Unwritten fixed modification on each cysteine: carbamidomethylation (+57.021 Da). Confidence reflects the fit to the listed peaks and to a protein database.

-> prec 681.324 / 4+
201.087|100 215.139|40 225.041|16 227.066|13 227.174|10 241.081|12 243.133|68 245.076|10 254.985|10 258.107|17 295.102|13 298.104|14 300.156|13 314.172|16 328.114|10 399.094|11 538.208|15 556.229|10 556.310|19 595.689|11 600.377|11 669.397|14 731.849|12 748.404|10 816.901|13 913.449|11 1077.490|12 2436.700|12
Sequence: LEAEGYDWIKQELGIEDETVGQEA
Estimated probability: 0.60
Competing matches: something else (prob. 0.40)
Precursor neutral mass: 2721.267 Da
Matched peaks: 243.133 is b2, 314.172 is b3, 1077.490 is b9, 731.849 is b12(2+), 816.901 is b14(2+), 201.087 is y2-H2O, 215.139 is a2, 227.066 is internal-ED-H2O, 245.076 is internal-ED, 258.107 is internal-QE, 300.156 is internal-ELG

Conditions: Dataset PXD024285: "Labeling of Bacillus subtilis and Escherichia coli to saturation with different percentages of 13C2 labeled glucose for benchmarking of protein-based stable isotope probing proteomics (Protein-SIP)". Species listed for the study: Escherichia coli and Bacillus subtilis subsp. subtilis 6051-HGW. Sample conditions: strain: ATCC 6051; material: cells; medium: Bacillus minimal medium with glucose; treatment: glucose-2-13C labeling; dose: 0% 13C2 glucose (natural abundance). The proteins had been digested by trypsin. Instrument: Q Exactive Plus (fragmentation by HCD).